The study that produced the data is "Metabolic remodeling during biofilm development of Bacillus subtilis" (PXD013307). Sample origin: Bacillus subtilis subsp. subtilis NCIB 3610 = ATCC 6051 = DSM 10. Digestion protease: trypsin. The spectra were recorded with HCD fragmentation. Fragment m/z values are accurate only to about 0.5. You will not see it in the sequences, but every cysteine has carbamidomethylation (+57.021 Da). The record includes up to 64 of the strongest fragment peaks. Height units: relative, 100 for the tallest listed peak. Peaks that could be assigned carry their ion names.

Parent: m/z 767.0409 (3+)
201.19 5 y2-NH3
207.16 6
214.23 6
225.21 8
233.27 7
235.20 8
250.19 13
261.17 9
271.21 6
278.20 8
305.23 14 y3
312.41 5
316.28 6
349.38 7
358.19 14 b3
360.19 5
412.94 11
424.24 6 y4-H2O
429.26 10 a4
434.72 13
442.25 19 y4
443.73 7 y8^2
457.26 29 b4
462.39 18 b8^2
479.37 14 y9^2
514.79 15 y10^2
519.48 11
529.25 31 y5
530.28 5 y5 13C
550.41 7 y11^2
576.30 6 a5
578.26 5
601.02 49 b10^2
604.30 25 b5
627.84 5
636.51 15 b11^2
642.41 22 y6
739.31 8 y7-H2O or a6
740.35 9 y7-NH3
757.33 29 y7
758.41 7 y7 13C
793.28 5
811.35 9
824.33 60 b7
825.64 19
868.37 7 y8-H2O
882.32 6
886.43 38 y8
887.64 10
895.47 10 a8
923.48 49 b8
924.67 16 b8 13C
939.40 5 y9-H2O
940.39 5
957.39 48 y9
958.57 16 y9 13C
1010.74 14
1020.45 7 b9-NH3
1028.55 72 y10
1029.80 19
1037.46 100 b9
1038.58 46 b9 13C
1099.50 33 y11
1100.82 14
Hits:
1. PPYVFYGVNYAAAEDISHSAK, probability 99%
Modified residues: none
Chemical formula: C107H151N25O32
Intensity explained: 78%
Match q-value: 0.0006
Protein's organism: Bacillus subtilis
Order not shown by the fragments: P1-Y3, Y6-G7, S19-K21